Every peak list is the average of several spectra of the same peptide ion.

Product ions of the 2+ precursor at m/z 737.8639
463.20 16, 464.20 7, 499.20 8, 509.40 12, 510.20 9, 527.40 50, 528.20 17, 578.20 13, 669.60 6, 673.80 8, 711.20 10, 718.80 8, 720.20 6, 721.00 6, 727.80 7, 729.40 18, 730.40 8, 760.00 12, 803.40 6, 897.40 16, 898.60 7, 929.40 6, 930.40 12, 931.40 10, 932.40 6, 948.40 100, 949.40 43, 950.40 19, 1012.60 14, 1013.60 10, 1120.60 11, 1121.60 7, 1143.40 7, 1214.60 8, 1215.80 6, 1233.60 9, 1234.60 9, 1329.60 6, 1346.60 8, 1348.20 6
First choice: KILGDPSADDMANK [0.99]
Modified residues: none; Theoretical neutral mass: 1473.7133 Da; Cleavages seen: 9 of 13
Assignments:
463.20 16 "y4", 464.20 7 "y4 13C", 499.20 8 "a5", 509.40 12 "b5-H2O", 510.20 9 "?", 527.40 50 "b5", 528.20 17 "?", 578.20 13 "y5", 669.60 6 "?", 673.80 8 "y13^2+", 711.20 10 "b7", 718.80 8 "?", 720.20 6 "?", 721.00 6 "?", 727.80 7 "?", 729.40 18 "?", 730.40 8 "?", 760.00 12 "?", 803.40 6 "?", 897.40 16 "b9", 898.60 7 "b9 13C", 929.40 6 "?", 930.40 12 "y9-H2O", 931.40 10 "?", 932.40 6 "?", 948.40 100 "y9", 949.40 43 "y9 13C", 950.40 19 "?", 1012.60 14 "b10", 1013.60 10 "b10 13C", 1120.60 11 "y11", 1121.60 7 "y11 13C", 1143.40 7 "b11", 1214.60 8 "b12", 1215.80 6 "?", 1233.60 9 "y12", 1234.60 9 "y12 13C", 1329.60 6 "y13-NH3", 1346.60 8 "y13", 1348.20 6 "?"

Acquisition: Organism: Danio rerio. Ion dissociation was performed by CID. Fragment masses are of low resolution, good to about 0.5 m/z.